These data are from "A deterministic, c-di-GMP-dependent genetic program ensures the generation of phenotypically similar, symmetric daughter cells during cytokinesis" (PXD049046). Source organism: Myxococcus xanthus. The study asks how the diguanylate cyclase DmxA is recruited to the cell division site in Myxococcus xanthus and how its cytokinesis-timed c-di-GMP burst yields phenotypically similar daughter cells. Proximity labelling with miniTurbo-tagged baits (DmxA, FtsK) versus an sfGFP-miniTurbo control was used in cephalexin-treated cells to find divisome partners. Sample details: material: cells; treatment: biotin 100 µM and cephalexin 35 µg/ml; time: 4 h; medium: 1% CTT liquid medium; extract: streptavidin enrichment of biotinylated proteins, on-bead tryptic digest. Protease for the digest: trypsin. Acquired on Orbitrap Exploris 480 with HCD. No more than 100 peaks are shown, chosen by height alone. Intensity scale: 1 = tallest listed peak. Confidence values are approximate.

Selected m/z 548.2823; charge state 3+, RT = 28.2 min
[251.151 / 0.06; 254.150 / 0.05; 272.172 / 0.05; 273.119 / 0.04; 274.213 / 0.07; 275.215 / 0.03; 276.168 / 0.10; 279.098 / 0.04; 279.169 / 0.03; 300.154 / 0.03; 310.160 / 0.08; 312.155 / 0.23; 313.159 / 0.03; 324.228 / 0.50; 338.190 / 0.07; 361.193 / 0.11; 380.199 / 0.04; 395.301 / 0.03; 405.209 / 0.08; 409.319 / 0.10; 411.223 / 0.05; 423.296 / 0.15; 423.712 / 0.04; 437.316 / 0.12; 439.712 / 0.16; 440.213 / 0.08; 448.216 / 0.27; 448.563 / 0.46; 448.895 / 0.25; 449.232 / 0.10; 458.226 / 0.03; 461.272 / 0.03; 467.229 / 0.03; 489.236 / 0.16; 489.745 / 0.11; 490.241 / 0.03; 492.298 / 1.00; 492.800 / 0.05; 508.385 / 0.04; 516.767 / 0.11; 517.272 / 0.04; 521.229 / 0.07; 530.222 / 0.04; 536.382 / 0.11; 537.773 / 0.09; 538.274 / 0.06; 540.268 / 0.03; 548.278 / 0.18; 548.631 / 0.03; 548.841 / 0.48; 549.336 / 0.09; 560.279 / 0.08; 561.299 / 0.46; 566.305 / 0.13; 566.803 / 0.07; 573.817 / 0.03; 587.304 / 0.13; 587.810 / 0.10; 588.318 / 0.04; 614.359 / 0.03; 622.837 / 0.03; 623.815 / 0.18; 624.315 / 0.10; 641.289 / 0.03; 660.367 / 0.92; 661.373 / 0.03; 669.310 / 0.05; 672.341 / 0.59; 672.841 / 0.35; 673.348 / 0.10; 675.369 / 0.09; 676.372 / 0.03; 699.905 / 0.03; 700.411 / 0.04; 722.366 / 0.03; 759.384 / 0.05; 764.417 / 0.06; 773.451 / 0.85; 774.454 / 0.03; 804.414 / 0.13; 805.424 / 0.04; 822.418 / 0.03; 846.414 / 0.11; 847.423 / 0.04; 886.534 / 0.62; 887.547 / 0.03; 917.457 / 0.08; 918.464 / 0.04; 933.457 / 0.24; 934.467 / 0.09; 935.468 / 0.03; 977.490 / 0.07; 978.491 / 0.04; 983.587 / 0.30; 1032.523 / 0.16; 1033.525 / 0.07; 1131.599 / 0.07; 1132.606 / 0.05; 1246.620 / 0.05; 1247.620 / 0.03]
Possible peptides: {"EAVPDVVEEWKWR": 0.90}
Mods: none; Formula: C76H111N19O22; Monoisotopic mass: 1641.8151 Da; Precursor mass error: +6.1 ppm; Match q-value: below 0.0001; From protein: YdhG-like domain-containing protein (BHS09_27095, A0AAE6KUK0); Species: Myxococcus xanthus; Order taken from the database: E1-V3, W10-K11, W12-R13
Peak labels: y2 at 361.193, y4 at 675.369, y4 2+ at 338.190, y5 at 804.414, y6 at 933.457, y6 2+ at 467.229, y7 at 1032.523, y7 2+ at 516.767, y8 at 1131.599, y8 2+ at 566.305, y9 at 1246.620, y9 2+ at 623.815, y10 2+ at 672.341, y10 3+ at 448.563, b3 at 300.154, y6-H2O 2+ at 458.226, precursor 3+ at 548.278, y10 3+ M+1 at 448.895, y10 3+ M+2 at 449.232, y7 2+ M+1 at 517.272, y8 2+ M+1 at 566.803, y9 2+ M+1 at 624.315, y10 2+ M+1 at 672.841, y10 2+ M+2 at 673.348, y4 M+1 at 676.372, y5 M+1 at 805.424, y6 M+1 at 934.467, y6 M+2 at 935.468, y7 M+1 at 1033.525, y8 M+1 at 1132.606, y9 M+1 at 1247.620
Likely co-fragmented peptide: IPLIVLSADR, 2+, precursor 548.84. Ions: b3 at 324.228, y4 at 448.216, b5 at 536.382, y5 at 561.299, y6 at 660.367, y7 at 773.451, y8 at 886.534, y9 at 983.587